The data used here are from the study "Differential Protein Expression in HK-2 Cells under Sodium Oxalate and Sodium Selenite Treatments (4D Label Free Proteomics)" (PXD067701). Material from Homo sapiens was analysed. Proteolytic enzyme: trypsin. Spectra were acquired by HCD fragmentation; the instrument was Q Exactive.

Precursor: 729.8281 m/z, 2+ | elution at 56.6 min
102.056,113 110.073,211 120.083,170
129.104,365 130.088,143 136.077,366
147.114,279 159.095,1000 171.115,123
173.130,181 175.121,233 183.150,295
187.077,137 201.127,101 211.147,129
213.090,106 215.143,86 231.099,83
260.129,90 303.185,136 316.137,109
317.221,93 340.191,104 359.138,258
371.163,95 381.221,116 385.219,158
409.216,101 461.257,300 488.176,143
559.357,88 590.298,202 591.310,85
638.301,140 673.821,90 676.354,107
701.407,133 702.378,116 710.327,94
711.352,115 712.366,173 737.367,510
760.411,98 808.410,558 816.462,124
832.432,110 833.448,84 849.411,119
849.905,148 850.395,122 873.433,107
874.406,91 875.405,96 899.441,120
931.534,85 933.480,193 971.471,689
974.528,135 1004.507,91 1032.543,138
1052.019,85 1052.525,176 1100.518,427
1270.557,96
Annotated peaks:
mz,ion
175.12,y1 +R
303.19,y3 +AG
461.26,y5 +GT
590.30,y6 +E
737.37,y7 +F
808.41,y8 +A
971.47,y9 +Y
1100.52,y10 +E
359.14,b3 +DGW
102.06,imm. E
120.08,imm. F
136.08,imm. Y
159.10,imm. W
Likeliest peptide: DGWEYAFEGTAGR (confidence 0.99)
Formula: C65H87N17O22 | Share of listed intensity explained: 43% | Source protein: Transmembrane 4 L6 family member 18 (TM4SF18, Q96CE8) | Taxon: Homo sapiens | Neutral mass: 1457.642 Da | Order taken from the database: D1-W3, G9-T10, A11-G12